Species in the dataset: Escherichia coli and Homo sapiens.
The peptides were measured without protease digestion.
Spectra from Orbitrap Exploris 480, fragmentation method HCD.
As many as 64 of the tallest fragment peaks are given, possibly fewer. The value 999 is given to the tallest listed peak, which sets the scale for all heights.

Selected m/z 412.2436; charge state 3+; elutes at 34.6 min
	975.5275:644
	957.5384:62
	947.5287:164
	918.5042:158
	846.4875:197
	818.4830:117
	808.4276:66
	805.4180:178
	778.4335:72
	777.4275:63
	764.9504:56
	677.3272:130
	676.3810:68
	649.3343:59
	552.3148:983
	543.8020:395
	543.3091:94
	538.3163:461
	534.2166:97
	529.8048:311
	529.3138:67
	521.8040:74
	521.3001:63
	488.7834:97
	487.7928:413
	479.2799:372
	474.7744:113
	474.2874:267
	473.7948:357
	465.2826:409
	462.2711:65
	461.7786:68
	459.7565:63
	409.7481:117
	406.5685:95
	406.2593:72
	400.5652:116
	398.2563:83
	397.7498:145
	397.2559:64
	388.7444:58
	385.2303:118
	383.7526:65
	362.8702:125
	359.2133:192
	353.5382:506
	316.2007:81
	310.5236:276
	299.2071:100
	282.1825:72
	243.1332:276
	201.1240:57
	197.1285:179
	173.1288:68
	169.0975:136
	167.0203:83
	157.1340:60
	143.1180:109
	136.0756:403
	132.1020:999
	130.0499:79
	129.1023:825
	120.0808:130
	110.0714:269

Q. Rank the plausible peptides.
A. KGLKVREYEL (99%)

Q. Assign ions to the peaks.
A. 132.1020 y1, 136.0756 Imm-Y, 169.0975 b2-NH3, 243.1332 y2-H2O, 282.1825 b3-NH3, 299.2071 b3, 397.2559 b7-H2O^2, 397.7498 b7-NH3^2, 406.2593 b7^2, 406.5685 parent-NH3^3, 459.7565 y7-H2O^2, 479.2799 b8-NH3^2, 487.7928 b8^2, 543.3091 b9-H2O^2, 543.8020 b9-NH3^2, 552.3148 b9^2, 808.4276 y6, 918.5042 y7-H2O